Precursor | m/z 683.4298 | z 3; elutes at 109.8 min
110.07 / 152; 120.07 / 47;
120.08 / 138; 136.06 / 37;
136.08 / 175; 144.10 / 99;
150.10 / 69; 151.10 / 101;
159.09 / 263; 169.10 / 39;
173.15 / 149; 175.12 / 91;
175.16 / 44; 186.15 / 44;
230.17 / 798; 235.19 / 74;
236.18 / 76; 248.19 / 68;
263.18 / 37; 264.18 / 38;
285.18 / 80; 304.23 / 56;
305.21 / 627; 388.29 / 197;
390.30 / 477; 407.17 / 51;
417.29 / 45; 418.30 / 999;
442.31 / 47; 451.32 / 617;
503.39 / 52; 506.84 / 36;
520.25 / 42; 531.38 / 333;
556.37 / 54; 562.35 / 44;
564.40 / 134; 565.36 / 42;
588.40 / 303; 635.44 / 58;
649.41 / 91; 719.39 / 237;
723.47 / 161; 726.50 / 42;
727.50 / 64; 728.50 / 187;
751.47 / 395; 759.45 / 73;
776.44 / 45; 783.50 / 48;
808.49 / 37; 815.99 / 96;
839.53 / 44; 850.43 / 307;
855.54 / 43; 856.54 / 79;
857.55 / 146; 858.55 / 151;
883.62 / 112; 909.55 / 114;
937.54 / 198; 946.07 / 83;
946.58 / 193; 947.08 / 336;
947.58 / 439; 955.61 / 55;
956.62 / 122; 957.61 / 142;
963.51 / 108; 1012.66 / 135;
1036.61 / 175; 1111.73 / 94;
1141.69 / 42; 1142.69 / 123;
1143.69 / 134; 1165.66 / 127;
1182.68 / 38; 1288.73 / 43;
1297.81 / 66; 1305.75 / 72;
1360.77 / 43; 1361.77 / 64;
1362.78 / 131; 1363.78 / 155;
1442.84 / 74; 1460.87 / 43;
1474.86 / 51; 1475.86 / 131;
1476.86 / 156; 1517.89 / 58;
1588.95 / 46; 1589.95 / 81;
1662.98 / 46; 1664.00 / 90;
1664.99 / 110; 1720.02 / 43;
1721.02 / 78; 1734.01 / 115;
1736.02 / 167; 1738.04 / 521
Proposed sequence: [+304.2071]-IIGYWVEK[+304.2071]K[+304.2071], probability 99%
Chemical formula: C80[13C]21H161N15[15N]6O22 | Theoretical neutral mass: 2047.2652 Da | Intensity explained: 42% | Cleavages seen: 8 of 8 | Species: Homo sapiens | Order taken from the database: none
Explained peaks: 136.08 = imm Y; 159.09 = imm W; 305.21 = intact tag; 390.30 = a1; 407.17 = internal-GYW; 418.30 = b1; 442.31 = y2^2+; 451.32 = y1; 503.39 = a2; 506.84 = y3^2+; 520.25 = internal-IGYW; 531.38 = b2; 556.37 = y4^2+; 588.40 = b3; 649.41 = y5^2+; 723.47 = a4; 751.47 = b4; 759.45 = y7^2+; 815.99 = y8^2+; 883.62 = y2; 909.55 = a5; 937.54 = b5; 1012.66 = y3; 1036.61 = b6; 1111.73 = y4; 1165.66 = b7; 1297.81 = y5; 1460.87 = y6; 1517.89 = y7

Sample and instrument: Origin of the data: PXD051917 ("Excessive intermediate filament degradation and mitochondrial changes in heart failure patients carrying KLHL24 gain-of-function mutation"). Source species: Homo sapiens. enzyme=trypsin. Instrument: Orbitrap Exploris 480, HCD.